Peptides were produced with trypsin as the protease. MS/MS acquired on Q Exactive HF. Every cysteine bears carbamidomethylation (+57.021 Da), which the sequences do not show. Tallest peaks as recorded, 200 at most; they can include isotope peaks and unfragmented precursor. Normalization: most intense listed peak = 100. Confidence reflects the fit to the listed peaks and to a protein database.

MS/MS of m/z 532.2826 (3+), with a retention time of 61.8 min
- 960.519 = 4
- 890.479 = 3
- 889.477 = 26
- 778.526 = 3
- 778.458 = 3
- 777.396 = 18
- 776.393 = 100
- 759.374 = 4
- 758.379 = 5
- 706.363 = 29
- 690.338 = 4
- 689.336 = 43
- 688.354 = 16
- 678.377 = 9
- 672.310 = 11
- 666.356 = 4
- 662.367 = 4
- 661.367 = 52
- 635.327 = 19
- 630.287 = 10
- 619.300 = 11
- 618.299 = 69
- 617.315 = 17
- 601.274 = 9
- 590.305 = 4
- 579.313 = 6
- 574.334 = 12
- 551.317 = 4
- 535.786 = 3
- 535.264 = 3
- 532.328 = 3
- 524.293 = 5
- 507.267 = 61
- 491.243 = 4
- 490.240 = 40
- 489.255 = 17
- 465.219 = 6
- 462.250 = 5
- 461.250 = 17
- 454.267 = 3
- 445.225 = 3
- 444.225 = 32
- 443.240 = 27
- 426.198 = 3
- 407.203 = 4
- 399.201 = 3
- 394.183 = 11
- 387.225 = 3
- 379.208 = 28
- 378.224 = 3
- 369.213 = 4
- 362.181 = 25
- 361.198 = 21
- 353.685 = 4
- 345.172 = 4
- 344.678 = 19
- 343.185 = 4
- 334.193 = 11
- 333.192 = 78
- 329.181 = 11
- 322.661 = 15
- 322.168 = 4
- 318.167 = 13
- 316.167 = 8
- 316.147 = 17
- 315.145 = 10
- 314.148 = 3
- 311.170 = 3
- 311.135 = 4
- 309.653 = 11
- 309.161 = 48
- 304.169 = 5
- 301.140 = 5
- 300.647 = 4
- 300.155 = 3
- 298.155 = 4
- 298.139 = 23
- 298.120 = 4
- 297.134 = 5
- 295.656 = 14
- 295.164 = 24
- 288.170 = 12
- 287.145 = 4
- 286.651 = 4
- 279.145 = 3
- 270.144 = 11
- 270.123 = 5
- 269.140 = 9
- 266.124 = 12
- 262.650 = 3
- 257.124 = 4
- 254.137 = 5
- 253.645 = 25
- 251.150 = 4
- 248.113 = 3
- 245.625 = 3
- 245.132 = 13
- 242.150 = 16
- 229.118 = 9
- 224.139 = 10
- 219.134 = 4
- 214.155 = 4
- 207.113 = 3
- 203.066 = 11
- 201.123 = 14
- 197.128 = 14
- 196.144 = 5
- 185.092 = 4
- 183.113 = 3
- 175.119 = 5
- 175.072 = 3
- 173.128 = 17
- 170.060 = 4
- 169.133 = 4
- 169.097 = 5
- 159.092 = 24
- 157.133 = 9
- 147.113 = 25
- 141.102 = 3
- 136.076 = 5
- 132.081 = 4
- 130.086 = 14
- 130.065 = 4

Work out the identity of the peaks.
- y1 +K, 147.113
- y2 +W, 333.192
- y3 +Q, 461.250
- y4 +L, 574.334
- y5 +S, 661.367
- y6 +D, 776.393
- y7 +L, 889.477
- y8 +A, 960.519
- b2 +QI, 242.150
- b3 +H, 379.208
- b4 +Q, 507.267
- b4 2+, 254.137
- b5 +Q, 635.327
- b5 2+, 318.167
- b6 +A, 706.363
- b6 2+, 353.685
- y1-NH3, 130.086
- y2-NH3, 316.167
- y3-H2O, 443.240
- y3-NH3, 444.225
- y6-H2O, 758.379
- y9-H2O 2+, 535.786
- b2-H2O, 224.139
- b3-H2O, 361.198
- b3-NH3, 362.181
- b4-H2O, 489.255
- b4-NH3, 490.240
- b4-H2O 2+, 245.132
- b4-NH3 2+, 245.625
- b5-H2O, 617.315
- b5-NH3, 618.299
- b5-H2O 2+, 309.161
- b5-NH3 2+, 309.653
- b6-H2O, 688.354
- b6-NH3, 689.336
- b6-H2O 2+, 344.678
- b6-NH3 2+, 345.172
- a2, 214.155
- internal SL-CO, 173.128
- internal DS-CO, 175.072
- internal SL-H2O, 183.113
- internal SL, 201.123
- internal DS, 203.066
- internal LD, 229.118
- internal IH, 251.150
- internal QQ, 257.124
- internal HQ, 266.124
- internal ALD, 300.155
- internal SLQ-H2O, 311.170
- internal QW, 315.145
- internal SLQ, 329.181
- internal HQQ, 394.183
- internal HQQA, 465.219
- W immonium, 159.092
- y2 isotope, 334.193
- y3-NH3 isotope, 445.225
- y3 isotope, 462.250
- b4-NH3 isotope, 491.243
- b5-NH3 isotope, 619.300
- y5 isotope, 662.367
- b6-NH3 isotope, 690.338
- y6 isotope, 777.396
- y7 isotope, 890.479

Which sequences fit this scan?
QIHQQALDSLQWK
P(correct): 0.99
Lower-ranked matches: nothing close

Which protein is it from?
histidinol-phosphatase (KK1_039528, A0A151RA03), residues 261 to 273.

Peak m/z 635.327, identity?
The identity of the m/z 635.327 peak is b5: the first 5 residues (QIHQQ), charge 1+.

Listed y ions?
y1, y2, y3, y4, y5, y6, y7 and y8.

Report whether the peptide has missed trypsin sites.
No site was missed.